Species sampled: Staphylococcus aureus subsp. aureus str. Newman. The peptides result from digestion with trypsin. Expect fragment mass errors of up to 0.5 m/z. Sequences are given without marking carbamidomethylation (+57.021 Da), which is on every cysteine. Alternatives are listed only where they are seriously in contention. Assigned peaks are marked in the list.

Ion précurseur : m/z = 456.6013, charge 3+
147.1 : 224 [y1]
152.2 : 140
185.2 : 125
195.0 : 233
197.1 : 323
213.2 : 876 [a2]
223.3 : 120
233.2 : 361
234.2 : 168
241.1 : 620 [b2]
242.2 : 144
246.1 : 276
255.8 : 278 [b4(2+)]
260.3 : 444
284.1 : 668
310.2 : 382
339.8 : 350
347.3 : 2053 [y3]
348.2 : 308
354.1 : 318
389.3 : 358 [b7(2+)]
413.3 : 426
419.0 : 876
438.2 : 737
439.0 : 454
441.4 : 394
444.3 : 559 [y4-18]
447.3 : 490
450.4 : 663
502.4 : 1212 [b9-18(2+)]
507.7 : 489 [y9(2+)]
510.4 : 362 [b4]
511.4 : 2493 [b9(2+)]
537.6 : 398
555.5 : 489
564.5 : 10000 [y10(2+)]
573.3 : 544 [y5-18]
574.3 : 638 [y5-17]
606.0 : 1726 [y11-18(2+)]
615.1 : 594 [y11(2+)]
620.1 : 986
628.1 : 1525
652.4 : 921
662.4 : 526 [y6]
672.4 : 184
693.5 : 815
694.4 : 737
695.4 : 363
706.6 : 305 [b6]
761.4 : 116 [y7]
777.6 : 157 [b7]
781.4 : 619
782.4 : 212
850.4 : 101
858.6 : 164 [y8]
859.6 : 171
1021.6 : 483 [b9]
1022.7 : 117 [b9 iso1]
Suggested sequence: (+26.02)-LTLRPVAEDLSK
Reliability: good
Modified residues: an acetaldehyde adduct on the N-terminus | Precursor error: +0.0 ppm | Intensity explained: 61% | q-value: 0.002 | Measured neutral mass: 1366.782 Da